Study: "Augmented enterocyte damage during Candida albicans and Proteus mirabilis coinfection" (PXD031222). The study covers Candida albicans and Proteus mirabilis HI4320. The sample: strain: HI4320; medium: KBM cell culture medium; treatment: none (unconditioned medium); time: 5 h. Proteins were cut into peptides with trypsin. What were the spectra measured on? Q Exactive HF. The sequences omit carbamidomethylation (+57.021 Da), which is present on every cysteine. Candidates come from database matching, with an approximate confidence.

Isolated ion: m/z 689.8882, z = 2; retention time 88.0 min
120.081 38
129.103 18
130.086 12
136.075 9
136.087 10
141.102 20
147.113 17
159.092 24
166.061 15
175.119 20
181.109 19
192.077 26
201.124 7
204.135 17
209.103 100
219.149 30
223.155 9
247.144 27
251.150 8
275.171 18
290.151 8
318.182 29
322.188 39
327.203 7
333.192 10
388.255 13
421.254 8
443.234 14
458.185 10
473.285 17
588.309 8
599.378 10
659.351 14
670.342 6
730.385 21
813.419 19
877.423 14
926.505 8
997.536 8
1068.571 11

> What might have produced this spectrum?
AHIVNIDDIIAGK, 99%

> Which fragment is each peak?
{"209.103": "b2", "322.188": "b3", "181.109": "a2", "275.171": "y3", "129.103": "y1-H2O", "147.113": "y1", "204.135": "y2", "388.255": "y4", "130.086": "y1-NH3", "458.185": "int(NIDD)", "421.254": "b4", "327.203": "int(IVN)"}